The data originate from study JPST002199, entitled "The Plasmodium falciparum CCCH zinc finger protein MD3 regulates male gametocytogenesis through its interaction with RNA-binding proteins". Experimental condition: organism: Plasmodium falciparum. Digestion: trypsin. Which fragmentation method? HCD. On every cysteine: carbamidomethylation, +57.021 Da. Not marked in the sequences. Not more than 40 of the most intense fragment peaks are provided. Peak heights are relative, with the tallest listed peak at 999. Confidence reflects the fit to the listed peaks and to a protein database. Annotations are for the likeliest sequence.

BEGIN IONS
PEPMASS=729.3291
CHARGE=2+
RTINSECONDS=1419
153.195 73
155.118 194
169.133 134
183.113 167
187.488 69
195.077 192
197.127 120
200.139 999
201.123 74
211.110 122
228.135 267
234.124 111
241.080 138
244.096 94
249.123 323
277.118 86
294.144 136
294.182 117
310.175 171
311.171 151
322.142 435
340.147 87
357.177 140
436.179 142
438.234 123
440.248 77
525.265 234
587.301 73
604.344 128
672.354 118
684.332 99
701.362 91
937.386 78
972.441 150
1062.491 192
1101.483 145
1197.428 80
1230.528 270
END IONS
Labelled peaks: 310.175: y2, 438.234: y3, 525.265: y4, 972.441: y8, 1101.483: y9, 1230.528: y10, 228.135: b2, 357.177: b3, 211.110: b2-NH3, 340.147: b3-NH3, 200.139: a2
Candidate peptides:
  NLEENEGFSQYK 99%
Modified residues: none | Calculated mass: 1456.6470 Da | Precursor error: -2.3 ppm | Matched intensity: 42% | Cleavages seen: 6 of 11